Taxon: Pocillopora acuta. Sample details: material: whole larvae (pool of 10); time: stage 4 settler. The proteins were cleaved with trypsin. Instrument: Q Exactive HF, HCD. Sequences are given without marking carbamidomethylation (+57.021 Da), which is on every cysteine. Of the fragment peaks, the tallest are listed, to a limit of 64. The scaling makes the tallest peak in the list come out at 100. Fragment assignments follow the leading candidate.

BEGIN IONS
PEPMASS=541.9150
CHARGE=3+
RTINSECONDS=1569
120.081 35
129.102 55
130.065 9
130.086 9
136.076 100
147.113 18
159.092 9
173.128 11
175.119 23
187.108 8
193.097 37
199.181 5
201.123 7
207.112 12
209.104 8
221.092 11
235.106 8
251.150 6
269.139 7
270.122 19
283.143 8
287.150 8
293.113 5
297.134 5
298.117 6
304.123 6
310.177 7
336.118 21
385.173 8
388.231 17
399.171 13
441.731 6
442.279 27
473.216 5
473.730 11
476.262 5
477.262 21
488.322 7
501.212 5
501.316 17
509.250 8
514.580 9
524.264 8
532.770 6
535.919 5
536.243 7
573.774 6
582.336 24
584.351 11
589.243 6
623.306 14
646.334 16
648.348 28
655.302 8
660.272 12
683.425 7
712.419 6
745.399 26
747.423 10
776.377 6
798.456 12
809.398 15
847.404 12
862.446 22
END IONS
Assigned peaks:
imm(Y)	136.076
imm(W)	159.092
y1	175.119
a2	287.150
b2-H2O	297.134
b2-NH3	298.117
b6-H2O++	399.171
y8-CH4SO++	441.731
y4	442.279
y8++	473.730
internal-YEAH	501.212
y9++	509.250
p-H2O+++	535.919
p-NH3+++	536.243
y10++	573.774
y6-CH4SO	582.336
b4-H2O	589.243
y11-CH4SO++	623.306
y6	646.334
y11++	655.302
b5-H2O	660.272
y7-CH4SO	745.399
y7	809.398
Plausible peptides:
1. QWYEAHYGM(+15.99)PLGR (prob. 99%)
Molecular formula: C74H102N20O20S; Monoisotopic mass: 1622.7300 Da; Explained intensity: 41%; Bond coverage: 8 of 12; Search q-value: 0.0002; Neutral mass: 1622.723 Da; Residues the ladder does not order: Q1-W2, G8-M9, P10-G12